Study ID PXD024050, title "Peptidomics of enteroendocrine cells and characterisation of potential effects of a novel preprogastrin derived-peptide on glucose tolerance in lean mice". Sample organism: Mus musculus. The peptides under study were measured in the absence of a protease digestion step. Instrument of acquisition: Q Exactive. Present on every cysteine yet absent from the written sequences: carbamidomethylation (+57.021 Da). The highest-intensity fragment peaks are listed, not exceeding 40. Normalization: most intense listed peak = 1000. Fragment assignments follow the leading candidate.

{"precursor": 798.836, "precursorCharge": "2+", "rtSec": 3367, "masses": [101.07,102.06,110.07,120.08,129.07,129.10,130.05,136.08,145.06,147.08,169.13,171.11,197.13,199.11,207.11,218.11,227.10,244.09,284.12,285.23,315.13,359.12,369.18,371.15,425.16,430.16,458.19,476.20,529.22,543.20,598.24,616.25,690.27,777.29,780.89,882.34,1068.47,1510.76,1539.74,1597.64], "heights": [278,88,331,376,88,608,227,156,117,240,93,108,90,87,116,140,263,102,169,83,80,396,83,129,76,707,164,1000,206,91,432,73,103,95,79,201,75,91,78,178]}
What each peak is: 476.20 -> y5; 882.34 -> y9; 359.12 -> b3; 430.16 -> b4; 529.22 -> b5; 616.25 -> b6; 458.19 -> y5-H2O; 598.24 -> b6-H2O; 145.06 -> int(GS); 171.11 -> int(AV); 199.11 -> int(PE-CO); 227.10 -> int(PE); 244.09 -> int(DQ); 284.12 -> int(PEG); 315.13 -> int(DQA); 371.15 -> int(PEGS); 101.07 -> imm. Q; 102.06 -> imm. E; 120.08 -> imm. F
Sequence: DDQAVSVSFGDPEGSS (probable, 90%)
Chemical formula: C65H97N17O30
Calculated mass: 1595.6587 Da
Cleavages seen: 6 of 15
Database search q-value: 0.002
Neutral mass: 1595.657 Da